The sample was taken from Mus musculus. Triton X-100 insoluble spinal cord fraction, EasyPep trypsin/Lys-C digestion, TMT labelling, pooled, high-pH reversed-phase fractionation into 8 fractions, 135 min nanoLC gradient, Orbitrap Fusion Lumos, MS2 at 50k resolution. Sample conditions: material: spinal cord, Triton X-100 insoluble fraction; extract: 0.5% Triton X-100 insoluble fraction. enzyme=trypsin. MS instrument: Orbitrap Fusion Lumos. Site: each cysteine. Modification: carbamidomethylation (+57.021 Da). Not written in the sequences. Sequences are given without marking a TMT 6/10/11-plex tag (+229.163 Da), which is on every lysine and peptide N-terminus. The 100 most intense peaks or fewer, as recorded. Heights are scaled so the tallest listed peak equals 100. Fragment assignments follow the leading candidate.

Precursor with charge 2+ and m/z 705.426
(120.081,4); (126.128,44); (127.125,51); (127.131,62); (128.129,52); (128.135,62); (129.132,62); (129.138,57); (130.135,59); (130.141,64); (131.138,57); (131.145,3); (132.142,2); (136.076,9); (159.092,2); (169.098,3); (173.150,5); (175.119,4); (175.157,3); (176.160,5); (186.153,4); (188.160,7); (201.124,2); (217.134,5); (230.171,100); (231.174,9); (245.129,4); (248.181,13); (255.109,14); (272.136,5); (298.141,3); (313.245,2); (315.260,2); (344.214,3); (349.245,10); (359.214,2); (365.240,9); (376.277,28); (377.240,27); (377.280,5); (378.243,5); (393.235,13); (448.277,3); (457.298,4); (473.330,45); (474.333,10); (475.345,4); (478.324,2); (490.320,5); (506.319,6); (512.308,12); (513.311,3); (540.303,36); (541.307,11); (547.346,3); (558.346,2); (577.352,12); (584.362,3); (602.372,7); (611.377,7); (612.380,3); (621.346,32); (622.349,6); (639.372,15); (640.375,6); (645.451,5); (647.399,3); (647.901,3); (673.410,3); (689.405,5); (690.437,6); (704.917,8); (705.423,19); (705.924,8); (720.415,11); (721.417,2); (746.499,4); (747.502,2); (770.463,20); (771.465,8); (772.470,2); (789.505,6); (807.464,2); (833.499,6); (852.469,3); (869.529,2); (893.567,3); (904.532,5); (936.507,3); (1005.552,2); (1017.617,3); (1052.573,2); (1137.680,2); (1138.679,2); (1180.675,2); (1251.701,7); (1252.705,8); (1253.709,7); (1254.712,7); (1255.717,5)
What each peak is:
376.28  y1
490.32  y2
577.35  y3
690.44  y4
789.51  y5
904.53  y6
1017.62  y7
393.24  b1
506.32  b2
621.35  b3
720.42  b4
833.50  b5
673.41  y4-NH3
365.24  a1
478.32  a2
705.42  parent 2+
136.08  Y immonium
230.17  cleaved tag
126.13  tag reporter
127.13  tag reporter
127.13  tag reporter
128.13  tag reporter
128.14  tag reporter
129.13  tag reporter
129.14  tag reporter
130.14  tag reporter
130.14  tag reporter
131.14  tag reporter
131.15  tag reporter
132.14  tag reporter isotope
231.17  cleaved tag isotope
377.28  y1 isotope
622.35  b3 isotope
705.92  parent 2+ isotope
721.42  b4 isotope
Top candidate: YLDVISNK (prob. 99%)
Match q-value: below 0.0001
Protein's organism: Mus musculus
Measured neutral mass: 1408.837 Da
Order not fixed by the main ion series: none